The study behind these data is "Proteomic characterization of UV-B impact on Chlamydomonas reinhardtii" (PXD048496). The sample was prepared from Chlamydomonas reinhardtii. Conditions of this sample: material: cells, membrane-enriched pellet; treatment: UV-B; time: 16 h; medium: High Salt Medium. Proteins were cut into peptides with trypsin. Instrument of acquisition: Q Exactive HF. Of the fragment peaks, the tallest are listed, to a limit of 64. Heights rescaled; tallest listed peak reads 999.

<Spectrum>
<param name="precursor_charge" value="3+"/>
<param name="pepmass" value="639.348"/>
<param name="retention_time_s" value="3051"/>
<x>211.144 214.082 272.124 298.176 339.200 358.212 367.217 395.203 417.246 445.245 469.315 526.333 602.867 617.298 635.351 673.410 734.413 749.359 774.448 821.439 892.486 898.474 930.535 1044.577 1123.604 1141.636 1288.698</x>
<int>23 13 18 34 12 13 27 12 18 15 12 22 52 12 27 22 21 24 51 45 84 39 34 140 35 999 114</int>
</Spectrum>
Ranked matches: {"GSSVSPLFPGGGVTFGPKPK": "90%"}
Modified residues: none
Chemical formula: C89H138N22O25
Theoretical neutral mass: 1915.0203 Da
Share of listed intensity explained: 80%
Backbone bonds with an ion: 8 of 19
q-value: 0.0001
Residues whose order the peaks leave open: G1-L7, G12-V13, P17-K20
Ion assignments: internal-PL (211.144); b3-H2O+ (214.082); internal-SPL (298.176); internal-PLF (358.212); internal-SPLF (445.245); y4+ (469.315); y5+ (526.333); y6+ (673.410); y7+ (774.448); y9+ (930.535); y11+ (1044.577); y12-H2O+ (1123.604); y12+ (1141.636); y13+ (1288.698)